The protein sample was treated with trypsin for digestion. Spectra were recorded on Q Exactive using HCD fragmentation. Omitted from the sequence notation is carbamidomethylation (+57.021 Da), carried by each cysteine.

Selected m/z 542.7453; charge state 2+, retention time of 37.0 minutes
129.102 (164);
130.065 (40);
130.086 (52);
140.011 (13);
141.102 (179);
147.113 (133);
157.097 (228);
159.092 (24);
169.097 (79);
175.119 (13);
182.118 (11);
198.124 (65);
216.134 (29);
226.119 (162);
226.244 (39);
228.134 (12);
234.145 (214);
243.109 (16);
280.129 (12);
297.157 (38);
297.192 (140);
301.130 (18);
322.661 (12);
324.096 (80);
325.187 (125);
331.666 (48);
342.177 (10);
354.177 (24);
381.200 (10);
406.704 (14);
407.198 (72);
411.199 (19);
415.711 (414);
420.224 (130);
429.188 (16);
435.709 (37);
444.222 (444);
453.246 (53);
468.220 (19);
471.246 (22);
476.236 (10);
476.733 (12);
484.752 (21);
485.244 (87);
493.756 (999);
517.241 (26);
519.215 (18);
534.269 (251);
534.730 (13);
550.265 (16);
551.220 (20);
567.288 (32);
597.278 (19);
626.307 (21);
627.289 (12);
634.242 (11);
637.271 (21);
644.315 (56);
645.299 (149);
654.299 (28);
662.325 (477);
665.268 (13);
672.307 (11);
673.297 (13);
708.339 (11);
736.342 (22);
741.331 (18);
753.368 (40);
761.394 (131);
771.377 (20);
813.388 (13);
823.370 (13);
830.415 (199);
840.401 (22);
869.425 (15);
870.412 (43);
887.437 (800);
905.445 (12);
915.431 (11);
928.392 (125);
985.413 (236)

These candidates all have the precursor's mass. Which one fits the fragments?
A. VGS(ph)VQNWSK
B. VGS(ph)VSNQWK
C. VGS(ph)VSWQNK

Answer: A

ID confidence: confident, 99%
Peak assignments: a2 at 129.10 | y1-NH3 at 130.09 | y1 at 147.11 | b2 at 157.10 | immonium W at 159.09 | y2-H2O at 216.13 | b3-H3PO4 at 226.12 | internal-VQ at 228.13 | y2 at 234.15 | internal-QN at 243.11 | internal-NW at 301.13 | y5-H2O(2+) at 322.66 | b3 at 324.10 | b4-H3PO4 at 325.19 | y5(2+) at 331.67 | internal-VQN at 342.18 | y6(2+) at 381.20 | y7-H3PO4(2+) at 415.71 | y3 at 420.22 | internal-QNW at 429.19 | y8-H3PO4(2+) at 444.22 | b5-H3PO4 at 453.25 | precursor-H3PO4(2+) at 493.76 | y4-NH3 at 517.24 | y4 at 534.27 | b5 at 551.22 | b6-H3PO4 at 567.29 | a6 at 637.27 | y5-H2O at 644.32 | y5-NH3 at 645.30 | y5 at 662.33 | b6 at 665.27 | b7-H3PO4 at 753.37 | y6 at 761.39 | y7-H3PO4 at 830.42 | b8-H3PO4 at 840.40 | y8-H3PO4 at 887.44 | y7 at 928.39 | y8 at 985.41